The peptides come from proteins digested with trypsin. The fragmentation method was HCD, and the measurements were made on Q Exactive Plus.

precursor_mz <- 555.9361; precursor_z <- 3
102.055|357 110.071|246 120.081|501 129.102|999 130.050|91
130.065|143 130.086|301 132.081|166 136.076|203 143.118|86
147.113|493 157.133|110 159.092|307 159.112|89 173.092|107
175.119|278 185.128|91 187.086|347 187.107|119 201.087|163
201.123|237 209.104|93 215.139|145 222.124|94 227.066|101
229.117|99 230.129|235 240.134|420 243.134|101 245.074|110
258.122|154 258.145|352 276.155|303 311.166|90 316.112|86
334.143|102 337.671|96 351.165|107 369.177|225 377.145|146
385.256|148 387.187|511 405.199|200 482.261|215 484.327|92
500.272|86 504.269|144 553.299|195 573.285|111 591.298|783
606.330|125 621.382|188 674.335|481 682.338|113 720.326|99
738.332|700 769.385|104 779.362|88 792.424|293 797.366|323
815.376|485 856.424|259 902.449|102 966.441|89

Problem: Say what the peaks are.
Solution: {"a1": 102.055, "y1-H2O": 129.102, "y1-NH3": 130.086, "y1": 147.113, "int(LA-CO)": 157.133, "int(SV-CO)": 159.112, "int(AE-CO)": 173.092, "int(LA)": 185.128, "int(SV)": 187.107, "int(AE)": 201.087, "int(DI-CO)": 201.123, "int(EL-CO)": 215.139, "int(DI)": 229.117, "b2-H2O": 240.134, "int(EL)": 243.134, "b2": 258.145, "y2": 276.155, "int(AED)": 316.112, "int(M[+15.9949]SV)": 334.143, "b3-H2O": 369.177, "b3": 387.187, "y3": 405.199, "b4-H2O": 482.261, "b4": 500.272, "y4": 504.269, "b5-H2O": 553.299, "y5-H2O": 573.285, "y5": 591.298, "y6-CH4SO": 674.335, "b6-H2O": 682.338, "y6-H2O": 720.326, "y6": 738.332, "b7-H2O": 797.366, "b7": 815.376, "y8-CH4SO": 902.449, "y8": 966.441}

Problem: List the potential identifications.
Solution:
#1 EKELAEDIM[+15.9949]SVEEK (confidence 0.99)